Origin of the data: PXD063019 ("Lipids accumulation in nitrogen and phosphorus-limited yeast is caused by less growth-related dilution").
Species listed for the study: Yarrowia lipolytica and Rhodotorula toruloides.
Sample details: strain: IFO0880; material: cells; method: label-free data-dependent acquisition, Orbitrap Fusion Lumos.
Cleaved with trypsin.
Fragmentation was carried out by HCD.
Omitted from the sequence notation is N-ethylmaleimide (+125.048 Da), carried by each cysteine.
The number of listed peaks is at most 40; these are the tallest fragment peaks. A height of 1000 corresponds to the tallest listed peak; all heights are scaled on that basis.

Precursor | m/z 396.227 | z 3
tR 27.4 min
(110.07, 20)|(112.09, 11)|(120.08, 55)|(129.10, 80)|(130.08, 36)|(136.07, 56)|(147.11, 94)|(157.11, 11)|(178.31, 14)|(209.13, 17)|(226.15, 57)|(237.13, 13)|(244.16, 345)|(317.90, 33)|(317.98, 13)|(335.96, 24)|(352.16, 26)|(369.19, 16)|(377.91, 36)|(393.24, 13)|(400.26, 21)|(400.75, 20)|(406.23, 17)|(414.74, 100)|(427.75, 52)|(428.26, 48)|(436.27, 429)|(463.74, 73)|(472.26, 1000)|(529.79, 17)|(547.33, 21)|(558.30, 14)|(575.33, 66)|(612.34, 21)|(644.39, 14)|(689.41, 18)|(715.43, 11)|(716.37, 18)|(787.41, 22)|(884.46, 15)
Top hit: RASLFPRDPK, 0.99
Elemental formula: C53H87N17O14 | Share of listed intensity explained: 70% | Bond coverage: 5 of 9 | Order not shown by the fragments: R1-L4, P6-R7
Interpreted peaks: R-NH3 immonium at 112.09, F immonium at 120.08, y1-H2O at 129.10, y1-NH3 at 130.08, y1 at 147.11, y2-H2O at 226.15, y2 at 244.16, PRD internal at 369.19, a4 at 400.26, b7-NH3^2 at 406.23, b7^2 at 414.74, b4 at 428.26, b8-NH3^2 at 463.74, b8^2 at 472.26, a5 at 547.33, b5-NH3 at 558.30, b5 at 575.33, y5 at 612.34